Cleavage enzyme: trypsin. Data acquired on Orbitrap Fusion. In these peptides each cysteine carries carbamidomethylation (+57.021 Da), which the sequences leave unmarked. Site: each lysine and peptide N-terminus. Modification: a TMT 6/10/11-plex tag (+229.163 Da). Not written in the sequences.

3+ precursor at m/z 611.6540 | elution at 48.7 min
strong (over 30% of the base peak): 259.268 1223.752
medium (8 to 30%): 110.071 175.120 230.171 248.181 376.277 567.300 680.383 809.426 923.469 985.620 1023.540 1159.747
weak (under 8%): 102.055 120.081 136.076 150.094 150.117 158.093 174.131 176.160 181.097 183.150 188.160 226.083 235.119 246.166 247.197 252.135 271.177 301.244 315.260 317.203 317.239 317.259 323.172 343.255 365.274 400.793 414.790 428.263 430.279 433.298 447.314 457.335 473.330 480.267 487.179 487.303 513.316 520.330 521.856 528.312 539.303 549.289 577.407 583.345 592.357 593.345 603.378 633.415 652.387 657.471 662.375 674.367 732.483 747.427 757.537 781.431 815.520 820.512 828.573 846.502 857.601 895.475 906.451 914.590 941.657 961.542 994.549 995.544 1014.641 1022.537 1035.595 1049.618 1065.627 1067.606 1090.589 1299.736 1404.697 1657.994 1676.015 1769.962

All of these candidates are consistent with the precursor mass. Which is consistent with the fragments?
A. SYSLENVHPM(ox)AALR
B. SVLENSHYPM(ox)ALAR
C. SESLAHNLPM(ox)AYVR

Answer A: SYSLENVHPM(ox)AALR. Tally of matched b and y ions: 10 for A, 4 for B and 2 for C.

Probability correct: 0.99
Matched peaks: 102.055 is imm E, 110.071 is imm H, 136.076 is imm Y, 158.093 is y1-NH3, 175.120 is y1, 230.171 is cleaved tag, 271.177 is y2-NH3, 317.203 is b1, 430.279 is y4, 480.267 is b2, 513.316 is y5-CH4SO, 539.303 is a3, 549.289 is b3-H2O, 567.300 is b3, 652.387 is a4, 662.375 is b4-H2O, 674.367 is y6, 680.383 is b4, 747.427 is y7-CH4SO, 781.431 is a5, 809.426 is b5, 846.502 is y8-CH4SO, 895.475 is a6, 906.451 is b6-NH3, 923.469 is b6, 994.549 is a7, 1022.537 is b7